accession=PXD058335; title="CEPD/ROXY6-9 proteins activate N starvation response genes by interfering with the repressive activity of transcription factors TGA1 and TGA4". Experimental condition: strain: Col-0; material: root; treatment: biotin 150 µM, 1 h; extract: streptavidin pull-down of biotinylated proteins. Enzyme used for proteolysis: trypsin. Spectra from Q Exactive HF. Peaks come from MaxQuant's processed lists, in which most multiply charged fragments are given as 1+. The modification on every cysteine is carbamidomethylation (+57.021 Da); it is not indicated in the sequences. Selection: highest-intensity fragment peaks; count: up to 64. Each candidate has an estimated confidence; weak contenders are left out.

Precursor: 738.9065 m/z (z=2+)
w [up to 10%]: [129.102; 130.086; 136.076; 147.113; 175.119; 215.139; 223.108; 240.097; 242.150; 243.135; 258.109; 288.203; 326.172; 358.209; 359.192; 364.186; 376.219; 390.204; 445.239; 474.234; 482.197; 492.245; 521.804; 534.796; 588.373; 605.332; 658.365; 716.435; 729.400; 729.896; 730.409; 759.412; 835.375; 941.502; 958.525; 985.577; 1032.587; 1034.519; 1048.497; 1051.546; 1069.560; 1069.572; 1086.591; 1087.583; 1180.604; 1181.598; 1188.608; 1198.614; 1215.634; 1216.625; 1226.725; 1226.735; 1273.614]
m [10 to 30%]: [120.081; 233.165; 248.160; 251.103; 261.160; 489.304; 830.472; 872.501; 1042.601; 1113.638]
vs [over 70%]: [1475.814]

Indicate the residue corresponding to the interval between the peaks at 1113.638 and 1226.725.
A gap of 113.087 fits leucine or isoleucine (L/I), residue mass 113.084.

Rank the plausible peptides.
  SYIAGLLTGRPNSK (90%)

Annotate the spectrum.
147.11 y1; 445.24 y4; 658.37 y6; 759.41 y7; 872.50 y8; 985.58 y9; 1042.60 y10; 521.80 y10^2+; 1113.64 y11; 1226.73 y12; 251.10 b2; 364.19 b3; 492.25 b5; 605.33 b6; 1032.59 b10; 129.10 y1-18; 130.09 y1-17; 474.23 b5-18; 223.11 a2; 242.15 internal-IAG; 136.08 Imm-Y